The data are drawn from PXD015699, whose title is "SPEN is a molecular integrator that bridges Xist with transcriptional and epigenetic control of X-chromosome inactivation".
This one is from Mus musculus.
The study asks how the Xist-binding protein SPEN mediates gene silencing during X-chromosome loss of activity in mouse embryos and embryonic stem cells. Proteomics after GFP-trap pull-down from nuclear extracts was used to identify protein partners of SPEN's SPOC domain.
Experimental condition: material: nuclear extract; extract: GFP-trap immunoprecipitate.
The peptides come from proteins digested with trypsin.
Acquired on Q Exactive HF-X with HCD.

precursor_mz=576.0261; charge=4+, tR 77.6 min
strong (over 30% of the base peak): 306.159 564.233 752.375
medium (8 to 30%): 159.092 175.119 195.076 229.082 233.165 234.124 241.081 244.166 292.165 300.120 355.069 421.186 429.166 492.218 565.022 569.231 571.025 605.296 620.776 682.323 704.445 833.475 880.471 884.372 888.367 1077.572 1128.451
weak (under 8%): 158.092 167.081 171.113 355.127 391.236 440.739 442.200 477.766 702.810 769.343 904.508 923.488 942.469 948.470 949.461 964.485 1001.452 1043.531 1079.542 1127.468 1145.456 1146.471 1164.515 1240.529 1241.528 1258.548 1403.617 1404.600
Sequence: QEGDRLSDEDLYKFLADMR, 0.99
Calculated monoisotopic mass: 2300.0743 Da
Bonds covered: 8 of 18
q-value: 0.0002
Protein: Dedicator of cytokinesis protein 7 (Dock7, Q8R1A4)
Species: Mus musculus
Neutral mass: 2300.075 Da
Order not fixed by the main ion series: Q1-D10, F14-L15
Peak labels: 175.119 is y1; 306.159 is y2; 421.186 is y3; 492.218 is y4; 752.375 is y6; 880.471 is y7; 440.739 is y7^2; 1043.531 is y8; 1145.456 is b10; 1258.548 is b11; 158.092 is y1-NH3; 241.081 is b2-NH3; 569.231 is b5-NH3; 682.323 is b6-NH3; 769.343 is b7-NH3; 884.372 is b8-NH3; 442.200 is b8-H2O^2; 1127.468 is b10-H2O; 1128.451 is b10-NH3; 564.233 is b10-H2O^2; 1240.529 is b11-H2O; 1241.528 is b11-NH3; 620.776 is b11-H2O^2; 1403.617 is b12-H2O; 1404.600 is b12-NH3; 292.165 is int. YK